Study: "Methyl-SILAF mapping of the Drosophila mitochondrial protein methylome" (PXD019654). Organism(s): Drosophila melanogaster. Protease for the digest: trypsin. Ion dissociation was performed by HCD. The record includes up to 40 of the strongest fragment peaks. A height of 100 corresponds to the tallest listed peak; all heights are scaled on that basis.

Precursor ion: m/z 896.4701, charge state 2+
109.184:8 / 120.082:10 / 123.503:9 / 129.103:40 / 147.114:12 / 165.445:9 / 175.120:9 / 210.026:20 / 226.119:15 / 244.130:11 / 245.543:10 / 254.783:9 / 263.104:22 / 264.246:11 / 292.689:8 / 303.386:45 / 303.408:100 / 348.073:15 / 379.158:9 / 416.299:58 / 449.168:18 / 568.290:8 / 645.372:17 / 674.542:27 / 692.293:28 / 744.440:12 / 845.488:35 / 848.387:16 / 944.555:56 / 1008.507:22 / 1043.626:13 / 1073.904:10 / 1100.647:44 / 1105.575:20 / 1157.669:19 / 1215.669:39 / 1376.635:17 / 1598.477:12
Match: FDADKDGVVTVNDIRK
P(correct): 99%
Modifications: none
Monoisotopic mass: 1790.9163 Da
Share of listed intensity explained: 53%
Backbone bonds with an ion: 11 of 15
Source protein: Mitochondrial proton/calcium exchanger protein (Letm1, P91927)
Residues whose order the peaks leave open: F1-D2, A3-D4, N12-D13, I14-R15
Peak identities: 147.114 -> y1 | 416.299 -> y3 | 645.372 -> y5 | 744.440 -> y6 | 845.488 -> y7 | 944.555 -> y8 | 1043.626 -> y9 | 1100.647 -> y10 | 1215.669 -> y11 | 263.104 -> b2 | 449.168 -> b4 | 692.293 -> b6 | 848.387 -> b8 | 1376.635 -> b13 | 129.103 -> y1-H2O | 244.130 -> int. DK | 120.082 -> immonium F